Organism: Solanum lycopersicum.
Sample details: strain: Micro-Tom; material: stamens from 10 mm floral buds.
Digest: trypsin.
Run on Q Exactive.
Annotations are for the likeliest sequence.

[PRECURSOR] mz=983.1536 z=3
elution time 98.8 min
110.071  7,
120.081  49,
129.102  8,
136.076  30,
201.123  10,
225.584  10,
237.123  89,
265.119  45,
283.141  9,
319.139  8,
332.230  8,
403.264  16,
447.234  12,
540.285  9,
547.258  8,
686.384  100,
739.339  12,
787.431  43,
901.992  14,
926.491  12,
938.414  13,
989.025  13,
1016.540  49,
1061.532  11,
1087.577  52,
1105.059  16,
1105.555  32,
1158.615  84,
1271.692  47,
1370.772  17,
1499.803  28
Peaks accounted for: 332.230 (y3 +GKK), 403.264 (y4 +A), 686.384 (y7 +PGE), 787.431 (y8 +T), 1016.540 (y10 +TQ), 1087.577 (y11 +A), 1158.615 (y12 +A), 1271.692 (y13 +L), 1370.772 (y14 +V), 1499.803 (y15 +E), 901.992 (y18++ +GFV), 1061.532 (y21++ +FGD), 1105.059 (y22++ +S), 265.119 (b2 +TY), 739.339 (b7), 129.102 (y1-H2O), 237.123 (a2), 319.139 (int FGN), 120.081 (immonium F), 136.076 (immonium Y), 1105.555 (y22++ M+1)
Likeliest peptide: TYFGNGVSFGDGFVEVLAATQTPGEAGKK [99%]
PTMs: none
Precursor error: -0.3 ppm
Share of listed intensity explained: 88%
Measured neutral mass: 2946.439 Da
Residues the ladder does not order: T1-Y2, F3-V7, F9-D11, G12-V14, T20-Q21, P23-E25, G27-K29